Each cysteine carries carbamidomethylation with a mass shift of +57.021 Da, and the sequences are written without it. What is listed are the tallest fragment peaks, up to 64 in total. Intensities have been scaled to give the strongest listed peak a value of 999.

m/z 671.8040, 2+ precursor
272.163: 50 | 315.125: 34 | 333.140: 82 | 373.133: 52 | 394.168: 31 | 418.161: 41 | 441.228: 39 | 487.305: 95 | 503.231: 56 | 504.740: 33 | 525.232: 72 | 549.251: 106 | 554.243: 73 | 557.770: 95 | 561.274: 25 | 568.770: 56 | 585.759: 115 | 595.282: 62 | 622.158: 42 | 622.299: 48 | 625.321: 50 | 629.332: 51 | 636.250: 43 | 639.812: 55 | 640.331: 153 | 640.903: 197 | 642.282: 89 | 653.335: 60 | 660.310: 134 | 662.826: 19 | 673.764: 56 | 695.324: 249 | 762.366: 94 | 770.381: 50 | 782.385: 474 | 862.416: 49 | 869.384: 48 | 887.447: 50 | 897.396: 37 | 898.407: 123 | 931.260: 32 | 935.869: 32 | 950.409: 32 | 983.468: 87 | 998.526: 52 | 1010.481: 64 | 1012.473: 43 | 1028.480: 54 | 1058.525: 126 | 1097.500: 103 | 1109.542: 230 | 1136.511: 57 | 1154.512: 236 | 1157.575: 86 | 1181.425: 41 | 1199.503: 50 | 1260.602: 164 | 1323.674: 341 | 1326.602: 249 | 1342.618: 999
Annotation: 315.13 is b4-H2O; 333.14 is b4; 394.17 is y3; 549.25 is y10++; 568.77 is y11-H2O++; 782.39 is y7; 897.40 is y8; 1010.48 is y9; 1097.50 is y10; 1136.51 is y11-H2O; 1342.62 is p
Proposed sequence: STGSLDSTSISCK
Probability correct: 90%
Modified residues: only the fixed ones | Calculated mass: 1341.6082 Da | Precursor error: -11.0 ppm | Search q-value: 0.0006 | Protein's organism: Periconia digitata | Neutral mass: 1341.593 Da | Stretches of unproven order: S1-G3, S7-I10, S11-K13

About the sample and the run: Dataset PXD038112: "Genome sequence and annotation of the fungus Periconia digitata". This one is from Periconia digitata. Sample conditions: strain: Y3 (CNCM I-4278); material: mycelium. Protein cleavage by trypsin. Which instrument? timsTOF Pro.